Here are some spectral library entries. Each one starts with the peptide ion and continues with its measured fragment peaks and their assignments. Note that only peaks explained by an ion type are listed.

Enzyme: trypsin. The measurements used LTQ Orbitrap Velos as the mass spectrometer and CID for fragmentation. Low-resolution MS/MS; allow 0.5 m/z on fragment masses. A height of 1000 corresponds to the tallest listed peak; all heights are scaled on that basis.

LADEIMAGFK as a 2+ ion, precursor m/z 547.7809
910.52,1000 (y8)
666.46,304 (y6)
538.57,298 (precursor-H2O++)
911.46,212 (y8 13C)
795.45,192 (y7)
981.51,149 (y9)
429.21,146 (b4)
185.07,125 (b2)
422.25,114 (y4)
351.23,99 (y3)
553.33,98 (y5)
514.37,87 (a5)
300.17,81 (b3)
948.52,76 (b9)
673.40,67 (b6)
744.36,66 (b7)
524.30,55 (b5-H2O)
801.55,48 (b8)
667.40,39 (y6 13C)
535.28,38 (y5-H2O)
796.47,35 (y7 13C)
982.62,35 (y9 13C)
401.21,30 (a4)
Estimated confidence: firm, 99%